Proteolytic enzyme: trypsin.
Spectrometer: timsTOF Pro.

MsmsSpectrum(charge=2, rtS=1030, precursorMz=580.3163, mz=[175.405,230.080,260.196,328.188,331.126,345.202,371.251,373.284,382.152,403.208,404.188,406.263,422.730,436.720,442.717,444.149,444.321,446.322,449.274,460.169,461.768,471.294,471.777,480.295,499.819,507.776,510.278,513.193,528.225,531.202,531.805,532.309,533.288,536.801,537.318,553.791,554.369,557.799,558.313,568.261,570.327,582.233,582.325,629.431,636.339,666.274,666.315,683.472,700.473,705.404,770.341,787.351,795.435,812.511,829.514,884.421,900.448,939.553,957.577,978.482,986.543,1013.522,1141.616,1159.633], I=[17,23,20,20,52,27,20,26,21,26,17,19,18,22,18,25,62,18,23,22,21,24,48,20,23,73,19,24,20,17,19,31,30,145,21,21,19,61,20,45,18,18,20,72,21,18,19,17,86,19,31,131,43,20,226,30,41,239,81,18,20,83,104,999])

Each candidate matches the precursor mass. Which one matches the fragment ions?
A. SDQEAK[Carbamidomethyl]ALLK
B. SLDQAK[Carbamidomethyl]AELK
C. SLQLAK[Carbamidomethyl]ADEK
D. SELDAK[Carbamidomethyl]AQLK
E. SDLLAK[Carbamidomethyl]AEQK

Pick A, SDQEAK[Carbamidomethyl]ALLK. Matches among the b and y ions: 14 for A, 4 for B, 2 for C, 4 for D and 3 for E.

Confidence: strong, 90%
Fragment ions: 260.196 (y2) | 331.126 (b3) | 373.284 (y3) | 406.263 (y7-18(2+)) | 444.321 (y4) | 460.169 (b4) | 513.193 (b5-18) | 531.202 (b5) | 536.801 (y9(2+)) | 629.431 (y5) | 700.473 (y6) | 770.341 (b7-17) | 787.351 (b7) | 829.514 (y7) | 900.448 (b8) | 939.553 (y8-18) | 957.577 (y8) | 1013.522 (b9) | 1159.633 (p)